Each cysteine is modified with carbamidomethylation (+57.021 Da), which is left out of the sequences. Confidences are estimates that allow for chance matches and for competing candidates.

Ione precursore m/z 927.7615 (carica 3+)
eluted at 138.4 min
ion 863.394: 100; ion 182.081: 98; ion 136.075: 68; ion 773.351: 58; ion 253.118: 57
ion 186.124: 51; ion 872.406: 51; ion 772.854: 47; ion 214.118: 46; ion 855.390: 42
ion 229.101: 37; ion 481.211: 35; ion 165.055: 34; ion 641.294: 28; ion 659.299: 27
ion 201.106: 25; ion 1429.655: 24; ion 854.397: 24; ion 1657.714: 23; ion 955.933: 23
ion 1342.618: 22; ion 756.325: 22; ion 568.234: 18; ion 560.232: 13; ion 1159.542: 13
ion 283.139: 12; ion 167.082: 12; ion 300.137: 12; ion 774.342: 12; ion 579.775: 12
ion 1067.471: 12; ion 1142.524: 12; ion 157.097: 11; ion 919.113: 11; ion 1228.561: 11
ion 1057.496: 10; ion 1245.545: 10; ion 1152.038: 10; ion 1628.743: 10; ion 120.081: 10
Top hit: NVSAGTQDVPSPPSDYVERVDSPMAY [fairly high]
Chemical formula: C119H181N31O44S; Monoisotopic mass: 2780.2599 Da; Precursor error: +1.0 ppm; Precursor neutral mass: 2780.263 Da
Marked peaks:
immonium Y	136.08
y1	182.08
a2	186.12
int PM-CO	201.11
b2	214.12
int PM	229.10
y2	253.12
b3-H2O	283.14
int PMA	300.14
y4	481.21
int PPSDY	560.23
y5	568.23
b7-NH3	641.29
int PPSDYV	659.30
b8-NH3	756.33
b8	773.35
b9-H2O	854.40
b9-NH3	855.39
y15 2+	863.39
b9	872.41
y9	1067.47
b22-NH3 2+	1142.52
y14	1628.74

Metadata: The sample under study is from Homo sapiens. Recorded for this sample: method: Q Exactive, LC-MS/MS. The fragments were produced by HCD.